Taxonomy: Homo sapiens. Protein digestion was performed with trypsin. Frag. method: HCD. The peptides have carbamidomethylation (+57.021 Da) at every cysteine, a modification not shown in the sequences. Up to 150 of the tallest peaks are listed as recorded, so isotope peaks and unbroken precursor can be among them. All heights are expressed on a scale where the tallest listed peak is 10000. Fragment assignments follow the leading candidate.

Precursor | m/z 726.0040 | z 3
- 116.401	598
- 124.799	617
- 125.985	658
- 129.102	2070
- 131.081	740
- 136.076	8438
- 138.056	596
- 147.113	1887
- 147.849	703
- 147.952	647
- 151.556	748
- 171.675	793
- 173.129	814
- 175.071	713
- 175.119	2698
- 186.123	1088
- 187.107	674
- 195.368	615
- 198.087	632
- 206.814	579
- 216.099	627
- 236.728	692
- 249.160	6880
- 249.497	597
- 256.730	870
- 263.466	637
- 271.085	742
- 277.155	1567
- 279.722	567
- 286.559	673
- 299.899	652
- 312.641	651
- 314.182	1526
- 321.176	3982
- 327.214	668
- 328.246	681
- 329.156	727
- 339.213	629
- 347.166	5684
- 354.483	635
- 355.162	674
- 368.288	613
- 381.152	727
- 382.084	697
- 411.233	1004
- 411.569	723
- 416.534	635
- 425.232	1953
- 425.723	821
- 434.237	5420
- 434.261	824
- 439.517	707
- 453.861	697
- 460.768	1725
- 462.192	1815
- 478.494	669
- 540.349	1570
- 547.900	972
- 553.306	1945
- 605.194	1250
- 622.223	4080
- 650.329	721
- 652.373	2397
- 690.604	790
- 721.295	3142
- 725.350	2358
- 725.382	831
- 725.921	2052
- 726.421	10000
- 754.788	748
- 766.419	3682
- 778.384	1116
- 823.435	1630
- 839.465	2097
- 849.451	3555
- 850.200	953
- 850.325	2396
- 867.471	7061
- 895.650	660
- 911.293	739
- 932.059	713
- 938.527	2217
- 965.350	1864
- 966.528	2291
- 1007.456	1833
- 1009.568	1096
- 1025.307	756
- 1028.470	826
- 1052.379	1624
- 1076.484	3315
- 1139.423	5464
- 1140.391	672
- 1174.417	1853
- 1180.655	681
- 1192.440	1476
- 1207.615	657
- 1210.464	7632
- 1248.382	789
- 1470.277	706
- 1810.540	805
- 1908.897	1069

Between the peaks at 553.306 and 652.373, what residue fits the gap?
The separation is 99.067, consistent with valine (V) at residue mass 99.068.

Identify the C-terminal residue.
Arginine, R.

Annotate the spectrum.
175.119 (y_1+); 347.166 (y_3+); 462.192 (y_4+); 622.223 (y_5+); 721.295 (y_6+); 850.325 (y_7+); 965.350 (y_8+); 1052.379 (y_9+); 1139.423 (y_10+); 1210.464 (y_11+); 327.214 (b_3+); 553.306 (b_5+); 277.155 (b_5++); 652.373 (b_6+); 766.419 (b_7+); 867.471 (b_8+); 434.237 (b_8++); 966.528 (b_9+); 329.156 (y_3-H2O+); 605.194 (y_5-NH3+); 1192.440 (y_11-H2O+); 849.451 (b_8-H2O+); 425.232 (b_8-H2O++); 425.723 (b_8-NH3++); 839.465 (a_8+); 175.071 (SS internal); 198.087 (NT-H2O internal); 216.099 (NT internal)

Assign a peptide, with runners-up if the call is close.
{"AVRPEVNTVASSDEVCDGDR": 0.99}